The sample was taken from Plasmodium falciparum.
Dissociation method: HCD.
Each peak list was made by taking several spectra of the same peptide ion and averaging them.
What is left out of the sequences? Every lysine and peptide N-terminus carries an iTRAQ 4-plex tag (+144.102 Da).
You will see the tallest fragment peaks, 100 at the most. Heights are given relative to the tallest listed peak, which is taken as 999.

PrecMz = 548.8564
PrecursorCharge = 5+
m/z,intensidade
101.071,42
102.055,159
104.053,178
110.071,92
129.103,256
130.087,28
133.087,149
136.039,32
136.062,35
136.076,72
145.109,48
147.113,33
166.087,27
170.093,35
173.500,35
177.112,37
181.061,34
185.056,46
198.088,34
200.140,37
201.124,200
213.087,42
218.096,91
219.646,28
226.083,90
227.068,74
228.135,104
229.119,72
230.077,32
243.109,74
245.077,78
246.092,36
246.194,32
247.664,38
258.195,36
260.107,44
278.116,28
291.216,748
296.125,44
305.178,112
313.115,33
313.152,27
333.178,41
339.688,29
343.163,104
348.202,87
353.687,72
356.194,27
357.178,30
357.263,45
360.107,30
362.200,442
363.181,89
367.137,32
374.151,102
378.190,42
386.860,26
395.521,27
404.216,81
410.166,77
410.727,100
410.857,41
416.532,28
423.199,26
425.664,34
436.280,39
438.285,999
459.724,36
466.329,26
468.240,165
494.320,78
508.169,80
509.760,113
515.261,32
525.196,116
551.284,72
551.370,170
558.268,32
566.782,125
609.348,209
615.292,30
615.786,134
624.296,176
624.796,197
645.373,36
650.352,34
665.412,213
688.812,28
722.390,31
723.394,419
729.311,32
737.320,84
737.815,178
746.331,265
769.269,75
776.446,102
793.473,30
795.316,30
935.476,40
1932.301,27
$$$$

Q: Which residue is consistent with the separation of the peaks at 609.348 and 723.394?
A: A gap of 114.046 fits asparagine (N), residue mass 114.043.

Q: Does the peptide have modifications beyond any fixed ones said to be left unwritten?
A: Reportable modification: yes; phosphorylation on T8.

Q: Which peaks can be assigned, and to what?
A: 291.216 (y1 +K), 438.285 (y2 +F), 219.646 (y2++), 551.370 (y3 +L), 665.412 (y4 +N), 793.473 (y5 +Q), 258.195 (b1 +I), 357.263 (b2 +V), 494.320 (b3 +H), 247.664 (b3++), 609.348 (b4 +D), 305.178 (b4++), 723.394 (b5 +N), 362.200 (b5++), 410.727 (b6++ +P), 935.476 (b7 +D), 468.240 (b7++), 795.316 (b12++), 776.446 (y5-NH3), 353.687 (b5-NH3++), 459.724 (b7-NH3++), 509.760 (b8-H3PO4++), 566.782 (b9-H3PO4++), 624.296 (b10-H3PO4++), 688.812 (b11-H3PO4++), 746.331 (b12-H3PO4++), 466.329 (a3), 200.140 (internal-IN-CO), 201.124 (internal-DI-CO), 213.087 (internal-PD), 218.096 (internal-NM-CO), 227.068 (internal-DE-H2O), 228.135 (internal-IN), 229.119 (internal-DI), 230.077 (internal-DN), 243.109 (internal-QN), 245.077 (internal-DE), 246.092 (internal-NM), 260.107 (internal-MQ), 343.163 (internal-DIN), 356.194 (internal-QNL), 360.107 (internal-DED), 367.137 (internal-HDN), 374.151 (internal-NMQ), 101.071 (Q immonium), 102.055 (E immonium), 104.053 (M immonium), 110.071 (H immonium), 145.109 (intact tag), 624.796 (b10-H3PO4++ iso1)

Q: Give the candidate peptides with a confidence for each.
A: IVHDNPDT(+79.97)NDEDINMQNLFK - high

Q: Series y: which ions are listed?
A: y1, y2, y3, y4 and y5.

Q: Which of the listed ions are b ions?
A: b1, b2, b3, b4, b5, b6, b7 and b12.